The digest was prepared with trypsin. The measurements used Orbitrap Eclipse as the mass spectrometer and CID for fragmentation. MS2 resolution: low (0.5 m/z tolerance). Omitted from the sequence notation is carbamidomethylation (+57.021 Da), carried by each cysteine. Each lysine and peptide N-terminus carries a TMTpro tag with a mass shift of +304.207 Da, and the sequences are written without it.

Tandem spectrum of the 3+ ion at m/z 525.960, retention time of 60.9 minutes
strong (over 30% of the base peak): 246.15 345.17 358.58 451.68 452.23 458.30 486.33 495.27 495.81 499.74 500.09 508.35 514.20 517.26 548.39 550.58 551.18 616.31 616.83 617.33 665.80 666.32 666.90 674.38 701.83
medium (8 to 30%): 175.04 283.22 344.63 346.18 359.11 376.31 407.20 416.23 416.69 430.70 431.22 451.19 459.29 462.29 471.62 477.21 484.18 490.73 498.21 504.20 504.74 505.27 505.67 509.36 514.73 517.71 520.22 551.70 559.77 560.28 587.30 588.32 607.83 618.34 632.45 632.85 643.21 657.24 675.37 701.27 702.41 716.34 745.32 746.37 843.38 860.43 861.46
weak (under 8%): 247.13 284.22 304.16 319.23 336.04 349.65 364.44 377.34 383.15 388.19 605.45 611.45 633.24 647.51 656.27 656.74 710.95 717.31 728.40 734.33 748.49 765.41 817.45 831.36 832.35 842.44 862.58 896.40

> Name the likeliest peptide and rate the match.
{"APSGVDASELVAR": "99%"}

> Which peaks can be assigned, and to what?
175.04 [y1], 246.15 [y2], 345.17 [y3], 376.31 [b1], 377.34 [b1 13C], 416.23 [b6++], 430.70 [y8++], 451.68 [b7++], 458.30 [y4], 459.29 [y4 13C], 486.33 [b8-H2O++], 495.27 [b8++], 520.22 [parent-H2O+++], 559.77 [b9++], 560.28 [b3], 587.30 [y5], 616.83 [b10++], 617.33 [b4], 618.34 [b4 13C], 666.32 [b11++], 674.38 [y6], 701.83 [b12++], 716.34 [b5], 717.31 [b5 13C], 728.40 [y7-NH3], 745.32 [y7], 746.37 [y7 13C], 831.36 [b6], 842.44 [y8-H2O], 860.43 [y8]

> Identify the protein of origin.
Putative aspartate aminotransferase (KY5_1776, A0A291Q5T1), residues 286 to 298.

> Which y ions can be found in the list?
y1, y2, y3, y4, y5, y6, y7 and y8.

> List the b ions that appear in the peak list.
b1, b3, b4, b5, b6, b7, b8, b9, b10, b11 and b12.

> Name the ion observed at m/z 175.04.
m/z 175.04 is due to y1, that is, the last residue (R), charge 1+.